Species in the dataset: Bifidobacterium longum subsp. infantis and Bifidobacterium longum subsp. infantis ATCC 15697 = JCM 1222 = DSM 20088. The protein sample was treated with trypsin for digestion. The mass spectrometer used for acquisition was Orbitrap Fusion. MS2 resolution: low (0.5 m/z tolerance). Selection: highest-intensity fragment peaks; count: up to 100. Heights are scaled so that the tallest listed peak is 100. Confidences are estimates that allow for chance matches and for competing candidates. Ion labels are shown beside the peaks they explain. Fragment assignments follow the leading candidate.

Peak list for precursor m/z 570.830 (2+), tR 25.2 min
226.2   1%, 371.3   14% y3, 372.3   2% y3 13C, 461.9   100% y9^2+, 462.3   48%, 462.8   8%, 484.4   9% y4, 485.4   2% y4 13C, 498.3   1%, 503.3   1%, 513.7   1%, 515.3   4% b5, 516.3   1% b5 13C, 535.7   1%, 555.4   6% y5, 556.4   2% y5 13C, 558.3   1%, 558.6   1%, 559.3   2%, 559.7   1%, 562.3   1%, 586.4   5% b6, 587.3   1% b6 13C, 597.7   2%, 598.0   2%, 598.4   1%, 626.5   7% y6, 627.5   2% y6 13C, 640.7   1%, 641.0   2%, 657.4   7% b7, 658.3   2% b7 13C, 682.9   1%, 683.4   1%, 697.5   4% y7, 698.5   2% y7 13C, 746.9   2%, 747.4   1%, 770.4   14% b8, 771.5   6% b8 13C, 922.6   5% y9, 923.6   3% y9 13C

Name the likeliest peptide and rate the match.
FAPQAAALPVR
Assignment confidence: almost certain
Runners-up: none found

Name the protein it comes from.
Large ribosomal subunit protein uL22 (rplV, B7GND5, Bifidobacterium longum), residues 38 to 48.

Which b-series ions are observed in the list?
b5, b6, b7 and b8.